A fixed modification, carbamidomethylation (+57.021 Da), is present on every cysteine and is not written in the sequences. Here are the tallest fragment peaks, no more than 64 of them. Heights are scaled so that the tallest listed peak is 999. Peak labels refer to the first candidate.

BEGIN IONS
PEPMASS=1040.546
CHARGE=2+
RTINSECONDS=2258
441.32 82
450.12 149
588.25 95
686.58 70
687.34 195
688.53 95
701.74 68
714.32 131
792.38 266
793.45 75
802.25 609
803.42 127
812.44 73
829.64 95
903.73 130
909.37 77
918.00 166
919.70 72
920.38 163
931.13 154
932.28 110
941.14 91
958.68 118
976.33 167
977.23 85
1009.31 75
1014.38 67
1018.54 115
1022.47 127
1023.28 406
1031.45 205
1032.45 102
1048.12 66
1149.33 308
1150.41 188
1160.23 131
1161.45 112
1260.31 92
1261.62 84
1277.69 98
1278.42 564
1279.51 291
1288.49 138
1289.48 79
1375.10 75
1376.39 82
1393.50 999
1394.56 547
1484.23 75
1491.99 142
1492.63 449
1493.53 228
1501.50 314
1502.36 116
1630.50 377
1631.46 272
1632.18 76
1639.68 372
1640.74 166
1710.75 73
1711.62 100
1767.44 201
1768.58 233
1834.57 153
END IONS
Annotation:
- 450.12: y4
- 792.38: y7
- 920.38: y8
- 1048.12: y9
- 1149.33: y10
- 1278.42: y11
- 1393.50: y12
- 1492.63: y13
- 1639.68: y14
- 1710.75: y15
- 1767.44: y16
- 941.14: y17^2
- 976.33: y18^2
- 441.32: b5
- 588.25: b6
- 687.34: b7
- 802.25: b8
- 931.13: b9
- 1160.23: b11
- 1288.49: b12
- 701.74: b13^2
- 1501.50: b14
- 1630.50: b15
- 1834.57: b17
- 918.00: b17^2
- 1376.39: y12-17
- 1014.38: b10-18
- 1031.45: precursor-18^2
- 688.53: b7 isotope
- 793.45: y7 isotope
- 803.42: b8 isotope
- 932.28: b9 isotope
- 1150.41: y10 isotope
- 1279.51: y11 isotope
- 1289.48: b12 isotope
- 1394.56: y12 isotope
- 1493.53: y13 isotope
- 1502.36: b14 isotope
- 1631.46: b15 isotope
- 1640.74: y14 isotope
- 1768.58: y16 isotope
Best candidate: KALGAFVDETQQNVEGFVK
Estimated probability: 99%
Not ruled out: none close
Mods: none | Theoretical neutral mass: 2079.0637 Da | Intensity explained: 79% | Bond coverage: 16 of 18 | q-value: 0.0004 | Source protein: Argininosuccinate synthase (argG, A0A2T5IMJ8) | Protein positions: 329-347 | Taxon: Trichococcus patagoniensis | Measured neutral mass: 2079.077 Da

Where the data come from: The sample was obtained from Trichococcus patagoniensis. The sample: strain: DSM 18806T; material: cells; treatment: growth at 30 °C; extract: French press lysate, in-gel tryptic digest; fraction: gel slice b. Protease: trypsin. Run on LTQ Orbitrap, fragmented with CID. Low-resolution MS/MS; allow 0.5 m/z on fragment masses.